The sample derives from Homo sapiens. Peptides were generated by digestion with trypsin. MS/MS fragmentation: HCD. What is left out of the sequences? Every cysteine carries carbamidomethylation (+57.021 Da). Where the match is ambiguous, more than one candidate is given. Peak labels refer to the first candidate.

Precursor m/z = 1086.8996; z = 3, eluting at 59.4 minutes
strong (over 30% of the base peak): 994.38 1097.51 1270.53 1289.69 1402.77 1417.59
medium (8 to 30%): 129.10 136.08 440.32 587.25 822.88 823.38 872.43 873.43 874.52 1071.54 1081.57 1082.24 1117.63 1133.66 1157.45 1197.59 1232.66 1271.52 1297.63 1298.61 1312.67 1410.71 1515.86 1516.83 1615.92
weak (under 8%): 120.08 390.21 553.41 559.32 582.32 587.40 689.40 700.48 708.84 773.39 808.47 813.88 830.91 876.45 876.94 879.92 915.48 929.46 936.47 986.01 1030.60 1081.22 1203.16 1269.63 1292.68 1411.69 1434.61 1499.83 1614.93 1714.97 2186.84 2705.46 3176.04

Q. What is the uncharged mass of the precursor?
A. 3257.677 Da, obtained as 3 × (m/z − 1.00728).

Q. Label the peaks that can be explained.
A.
689.40	y(6)
874.52	y(8)
1030.60	y(10)
1117.63	y(11)
559.32	y(11) 2+
1232.66	y(12)
1289.69	y(13)
1402.77	y(14)
1515.86	y(15)
1614.93	y(16)
587.25	b(5)
994.38	b(8)
1157.45	b(9)
1270.53	b(10)
1417.59	b(11)
822.88	b(13) 2+
872.43	b(14) 2+
1071.54	b(18) 2+
813.88	b(13)-H2O 2+
1081.22	prec-NH3 3+
440.32	int KVVL
120.08	immonium F
136.08	immonium Y
823.38	b(13) 2+ isotope
1081.57	prec-NH3 3+ isotope
1615.92	y(16) isotope

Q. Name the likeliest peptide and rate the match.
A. (ac)-GTRDDEYDYLFKVVLIGDSGVGKSNLLSR, 99%

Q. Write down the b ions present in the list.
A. b5, b8, b9, b10, b11, b13, b14 and b18.

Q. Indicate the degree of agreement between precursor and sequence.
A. Calculation gives m/z 1086.8929, hence an error of +6.2 ppm.

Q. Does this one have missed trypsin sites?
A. Cleavage was missed after R3, K12 and K23, for a total of 3.

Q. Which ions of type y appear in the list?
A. y6, y8, y10, y11, y12, y13, y14, y15 and y16.